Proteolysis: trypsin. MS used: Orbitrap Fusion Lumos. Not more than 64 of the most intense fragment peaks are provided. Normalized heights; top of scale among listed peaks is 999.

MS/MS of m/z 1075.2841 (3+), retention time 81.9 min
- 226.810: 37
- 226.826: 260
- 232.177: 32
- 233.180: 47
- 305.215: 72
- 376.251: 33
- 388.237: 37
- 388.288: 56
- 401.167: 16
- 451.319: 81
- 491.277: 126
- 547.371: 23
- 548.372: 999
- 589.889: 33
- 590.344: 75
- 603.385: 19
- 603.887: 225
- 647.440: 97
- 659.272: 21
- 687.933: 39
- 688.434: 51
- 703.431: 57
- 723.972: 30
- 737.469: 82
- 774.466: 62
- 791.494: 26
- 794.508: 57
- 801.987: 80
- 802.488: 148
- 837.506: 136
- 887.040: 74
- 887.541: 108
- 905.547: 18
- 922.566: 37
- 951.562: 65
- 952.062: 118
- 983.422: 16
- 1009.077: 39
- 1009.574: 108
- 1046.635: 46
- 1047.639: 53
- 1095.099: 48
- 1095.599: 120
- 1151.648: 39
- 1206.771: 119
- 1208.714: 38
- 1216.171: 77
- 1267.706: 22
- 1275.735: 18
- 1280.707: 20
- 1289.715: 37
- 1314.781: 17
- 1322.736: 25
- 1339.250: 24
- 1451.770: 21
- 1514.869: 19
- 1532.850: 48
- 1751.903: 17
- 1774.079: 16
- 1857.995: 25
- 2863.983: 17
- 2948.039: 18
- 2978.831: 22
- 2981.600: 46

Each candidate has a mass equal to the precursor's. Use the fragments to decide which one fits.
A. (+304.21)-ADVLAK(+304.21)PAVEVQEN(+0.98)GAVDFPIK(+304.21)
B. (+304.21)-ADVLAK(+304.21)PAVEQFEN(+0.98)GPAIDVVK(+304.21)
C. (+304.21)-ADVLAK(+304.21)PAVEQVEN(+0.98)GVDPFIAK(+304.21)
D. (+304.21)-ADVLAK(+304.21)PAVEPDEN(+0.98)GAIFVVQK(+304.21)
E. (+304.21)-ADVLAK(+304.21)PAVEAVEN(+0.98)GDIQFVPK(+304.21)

Chosen: E ((+304.21)-ADVLAK(+304.21)PAVEAVEN(+0.98)GDIQFVPK(+304.21)).

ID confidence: 0.98
Fragment ions:
305.22	cleaved tag
376.25	b_1
401.17	internal-VEN(+0.98)G
451.32	y_1
491.28	b_2
548.37	y_2
590.34	b_3
603.89	b_6(2+)
647.44	y_3
687.93	b_8(2+)
688.43	b_8(2+) M+1
703.43	b_4
737.47	b_9(2+)
774.47	b_5
794.51	y_4
801.99	b_10(2+)
802.49	b_10(2+) M+1
837.51	b_11(2+)
887.04	b_12(2+)
887.54	b_12(2+) M+1
905.55	y_5-NH3
922.57	y_5
951.56	b_13(2+)
952.06	b_13(2+) M+1
1009.08	b_14(2+)
1095.10	b_16(2+)
1095.60	b_16(2+) M+1
1151.65	b_17(2+)
1206.77	b_6
1322.74	y_9
1451.77	y_10